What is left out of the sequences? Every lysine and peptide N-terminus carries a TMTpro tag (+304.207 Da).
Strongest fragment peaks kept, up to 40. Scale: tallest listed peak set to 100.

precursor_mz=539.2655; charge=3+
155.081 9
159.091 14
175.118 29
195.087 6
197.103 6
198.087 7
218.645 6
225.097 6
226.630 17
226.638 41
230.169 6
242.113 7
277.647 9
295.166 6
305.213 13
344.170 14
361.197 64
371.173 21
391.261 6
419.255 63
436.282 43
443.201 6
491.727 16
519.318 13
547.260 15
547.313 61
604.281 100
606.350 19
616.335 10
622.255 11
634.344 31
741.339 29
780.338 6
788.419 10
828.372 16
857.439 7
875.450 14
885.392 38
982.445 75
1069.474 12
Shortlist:
1) NQSPGSHGGEWR | confident
Mass error: -4.8 ppm
Explained intensity: 83%
Bonds covered: 10 of 11
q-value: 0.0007
Protein: Starch-binding domain-containing protein 1 (Stbd1, Q8C7E7)
Order taken from the database: G9-E10
What each peak is:
- y1+, 175.118
- y2+, 361.197
- y4+, 547.260
- y5+, 604.281
- y6+, 741.339
- y6++, 371.173
- y7+, 828.372
- y8+, 885.392
- y8++, 443.201
- y9+, 982.445
- y9++, 491.727
- y10+, 1069.474
- b1+, 419.255
- b2+, 547.313
- b3+, 634.344
- b5+, 788.419
- b6+, 875.450
- y2-NH3+, 344.170
- b3-H2O+, 616.335
- b6-H2O+, 857.439
- a1+, 391.261
- a2+, 519.318
- a3+, 606.350
- internal-PG, 155.081
- internal-HG, 195.087
- internal-SH-CO, 197.103
- internal-SH, 225.097
- internal-SPG, 242.113
- imm W, 159.091
- cleaved tag, 305.213

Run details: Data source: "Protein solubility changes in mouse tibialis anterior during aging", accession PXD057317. The analysed material came from Mus musculus. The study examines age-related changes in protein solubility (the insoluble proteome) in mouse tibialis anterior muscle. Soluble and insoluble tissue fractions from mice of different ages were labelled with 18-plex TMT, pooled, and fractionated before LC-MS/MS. Tissue fractions run on short SDS gels, in-gel trypsin digestion, 18-plex TMT labelling, pooled, basic pH reverse-phase HPLC fractionation, nano C18 LC-MS/MS (90 min) on Orbitrap Exploris 480, data-dependent HCD. Experimental condition: material: tibialis anterior muscle; fraction: 42. The protein sample was treated with trypsin for digestion. Instrument used: Orbitrap Exploris 480. Fragmentation used: HCD.